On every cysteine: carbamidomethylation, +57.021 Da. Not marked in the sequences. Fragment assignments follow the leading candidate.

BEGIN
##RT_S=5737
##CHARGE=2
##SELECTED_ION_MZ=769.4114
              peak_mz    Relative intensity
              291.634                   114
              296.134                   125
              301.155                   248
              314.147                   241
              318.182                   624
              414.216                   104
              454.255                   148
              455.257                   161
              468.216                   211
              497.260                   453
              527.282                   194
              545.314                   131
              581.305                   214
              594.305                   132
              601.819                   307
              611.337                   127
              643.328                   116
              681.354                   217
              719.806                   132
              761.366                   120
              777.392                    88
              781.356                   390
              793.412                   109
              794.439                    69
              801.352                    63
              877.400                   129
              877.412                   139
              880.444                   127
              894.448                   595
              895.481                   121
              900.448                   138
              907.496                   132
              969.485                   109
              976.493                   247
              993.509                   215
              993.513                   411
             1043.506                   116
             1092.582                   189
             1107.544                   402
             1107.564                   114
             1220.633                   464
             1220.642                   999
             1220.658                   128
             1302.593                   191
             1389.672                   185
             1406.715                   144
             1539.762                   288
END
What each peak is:
* 318.182 = y2
* 545.314 = y4
* 314.147 = b3
* 468.216 = b5
* 781.356 = b9
* 894.448 = b10
* 993.513 = b11
* 1107.544 = b12
* 1220.642 = b13
* 1406.715 = b14
* 296.134 = b3-H2O
* 877.412 = b10-NH3
* 976.493 = b11-NH3
* 1389.672 = b14-NH3
* 414.216 = internal-NLW
Sequence: QANPGGGAQLVNLWL
Chance of being right: 99%
Could also be: none found
Modifications: none; Chemical formula: C69H108N20O20; Precursor error: +2.2 ppm; Explained intensity: 47%; Cleavages seen: 8 of 14; Neutral mass: 1536.808 Da

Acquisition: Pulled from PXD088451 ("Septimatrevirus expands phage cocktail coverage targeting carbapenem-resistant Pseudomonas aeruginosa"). Digestion: trypsin. The experiment used timsTOF HT as its mass spectrometer.